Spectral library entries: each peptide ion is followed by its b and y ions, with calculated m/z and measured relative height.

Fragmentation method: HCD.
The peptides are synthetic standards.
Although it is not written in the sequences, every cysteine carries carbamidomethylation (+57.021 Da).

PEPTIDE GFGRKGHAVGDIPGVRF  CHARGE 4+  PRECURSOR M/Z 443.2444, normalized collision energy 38
166.09 / 549 y1
205.10 / 60 b2
288.17 / 509 y5(2+)
304.17 / 20 b9(3+)
322.19 / 60 y2
370.70 / 190 b7(2+)
406.22 / 400 b8(2+)
418.22 / 60 b4
421.26 / 80 y3
455.75 / 150 b9(2+)
478.28 / 999 y4
484.26 / 70 b10(2+)
541.78 / 539 b11(2+)
546.31 / 30 b5
575.33 / 809 y5
584.32 / 80 y11(2+)
603.34 / 50 b6
740.40 / 80 b7
783.44 / 30 y15(2+)
811.43 / 40 b8
1082.55 / 20 b11

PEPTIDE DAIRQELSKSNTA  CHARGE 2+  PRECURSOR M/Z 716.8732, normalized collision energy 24
187.07 / 40 b2
191.10 / 130 y2
300.16 / 50 b3
305.15 / 80 y3
392.18 / 120 y4
456.26 / 110 b4
457.24 / 40 b8(2+)
520.27 / 230 y5
521.29 / 90 b9(2+)
564.80 / 270 b10(2+)
567.30 / 40 y10(2+)
584.32 / 40 b5
607.30 / 250 y6
621.83 / 729 b11(2+)
623.84 / 50 y11(2+)
659.36 / 999 y12(2+)
672.35 / 789 b12(2+)
713.36 / 350 b6
720.39 / 150 y7
826.44 / 599 b7
913.47 / 559 b8
977.49 / 60 y9
1041.57 / 549 b9
1128.60 / 120 b10

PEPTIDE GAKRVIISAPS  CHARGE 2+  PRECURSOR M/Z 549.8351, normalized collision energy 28
203.10 / 999 y2
274.14 / 70 y3
361.17 / 20 y4
369.75 / 10 b7(2+)
413.26 / 20 b4
448.79 / 150 b9(2+)
474.26 / 10 y5
497.31 / 100 b10(2+)
625.41 / 40 b6
738.50 / 90 b7
825.53 / 50 b8
896.57 / 609 b9

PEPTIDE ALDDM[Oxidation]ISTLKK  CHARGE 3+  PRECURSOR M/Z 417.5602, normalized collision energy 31
147.11 / 440 y1
185.13 / 420 b2
245.17 / 20 y4(2+)
275.21 / 300 y2
288.69 / 20 y5(2+)
300.16 / 110 b3
345.23 / 10 y6(2+)
388.29 / 140 y3
415.18 / 60 b4
418.75 / 280 y7(2+)
476.26 / 350 y8(2+)
489.34 / 270 y4
533.78 / 759 y9(2+)
562.22 / 60 b5
576.37 / 999 y5
590.32 / 200 y10(2+)
689.46 / 490 y6
836.49 / 100 y7
951.52 / 70 y8
1066.54 / 60 y9

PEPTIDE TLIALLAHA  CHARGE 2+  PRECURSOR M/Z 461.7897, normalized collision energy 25
215.14 / 669 b2
227.11 / 170 y2
298.15 / 90 y3
328.22 / 110 b3
354.72 / 110 y7(2+)
399.26 / 60 b4
411.24 / 100 y4
512.34 / 10 b5
524.32 / 230 y5
595.36 / 589 y6
708.44 / 999 y7
821.52 / 10 y8

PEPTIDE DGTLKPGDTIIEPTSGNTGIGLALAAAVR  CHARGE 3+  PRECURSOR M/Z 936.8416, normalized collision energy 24
175.12 / 70 y1
274.10 / 70 b3
274.19 / 70 y2
345.22 / 120 y3
387.19 / 90 b4
416.26 / 180 y4
443.22 / 30 b9(2+)
487.30 / 230 y5
499.76 / 70 b10(2+)
515.28 / 80 b5
556.30 / 100 b11(2+)
556.84 / 20 y12(2+)
600.38 / 220 y6
612.34 / 50 b6
620.82 / 60 b12(2+)
669.36 / 20 b7
671.42 / 330 y7
685.89 / 30 y15(2+)
719.87 / 20 b14(2+)
784.38 / 40 b8
784.50 / 140 y8
784.94 / 999 y17(2+)
791.90 / 10 b16(2+)
841.53 / 869 y9
848.92 / 30 b17(2+)
849.46 / 120 y18(2+)
885.43 / 110 b9
899.45 / 170 b18(2+)
906.00 / 20 y19(2+)
927.96 / 80 b19(2+)
954.61 / 130 y10
984.50 / 70 b20(2+)
998.52 / 320 b10
1011.63 / 410 y11
1013.01 / 40 b21(2+)
1069.55 / 40 b22(2+)
1105.07 / 50 b23(2+)
1111.60 / 270 b11
1112.68 / 80 y12
1147.62 / 60 y24(2+)
1161.61 / 20 b24(2+)
1197.13 / 10 b25(2+)
1211.67 / 10 y25(2+)
1226.72 / 80 y13
1232.65 / 10 b26(2+)
1240.64 / 659 b12
1283.74 / 120 y14
1370.78 / 70 y15
1438.74 / 40 b14
1471.82 / 30 y16
1525.77 / 30 b15
1568.88 / 210 y17
1582.80 / 20 b16
1696.84 / 10 b17
1697.92 / 40 y18

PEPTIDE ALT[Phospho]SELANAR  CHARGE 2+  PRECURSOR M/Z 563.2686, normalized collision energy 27
175.12 / 110 y1
185.13 / 509 b2
246.16 / 90 y2
337.19 / 150 y6(2+)
360.20 / 270 y3
366.14 / 230 b3
431.24 / 709 y4
527.75 / 70 y9(2+)
544.32 / 999 y5
582.22 / 100 b5
673.36 / 709 y6
760.39 / 789 y7
941.41 / 400 y8

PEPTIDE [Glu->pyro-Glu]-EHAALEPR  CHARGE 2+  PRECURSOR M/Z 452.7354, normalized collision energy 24
175.12 / 30 y1
249.10 / 839 b2
272.17 / 999 y2
320.14 / 609 b3
391.17 / 689 b4
397.22 / 40 y7(2+)
401.21 / 519 y3
504.26 / 360 b5
514.30 / 480 y4
585.34 / 619 y5
633.30 / 380 b6
656.37 / 749 y6